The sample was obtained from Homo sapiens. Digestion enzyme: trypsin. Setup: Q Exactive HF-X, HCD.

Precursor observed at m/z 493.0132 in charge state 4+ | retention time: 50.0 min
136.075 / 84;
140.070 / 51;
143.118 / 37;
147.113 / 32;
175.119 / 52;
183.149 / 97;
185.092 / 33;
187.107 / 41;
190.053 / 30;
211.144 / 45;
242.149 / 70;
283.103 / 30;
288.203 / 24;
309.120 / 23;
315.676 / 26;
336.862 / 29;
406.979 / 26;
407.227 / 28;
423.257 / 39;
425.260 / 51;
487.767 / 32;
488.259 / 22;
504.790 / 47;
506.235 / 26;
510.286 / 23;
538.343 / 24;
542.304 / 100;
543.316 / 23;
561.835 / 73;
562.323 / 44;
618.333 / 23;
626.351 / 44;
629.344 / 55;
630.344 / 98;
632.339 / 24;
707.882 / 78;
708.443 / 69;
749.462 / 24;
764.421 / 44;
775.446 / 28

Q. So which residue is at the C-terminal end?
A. R, arginine.

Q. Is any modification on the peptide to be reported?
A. No modification to report.

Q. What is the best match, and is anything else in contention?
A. ETNPLYKDYHGLIHIR (very strong, 99%)

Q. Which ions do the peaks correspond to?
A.
| m/z | ion |
|---|---|
| 136.075 | imm. Y |
| 175.119 | y1 |
| 288.203 | y2 |
| 336.862 | y8+++ |
| 406.979 | y13++++ |
| 407.227 | y13++++ M+1 |
| 423.257 | y7++ |
| 425.260 | y3 |
| 504.790 | y8++ |
| 538.343 | y4 |
| 542.304 | y13+++ |
| 626.351 | y10++ |
| 707.882 | y11++ |
| 708.443 | y6 |
| 764.421 | y12++ |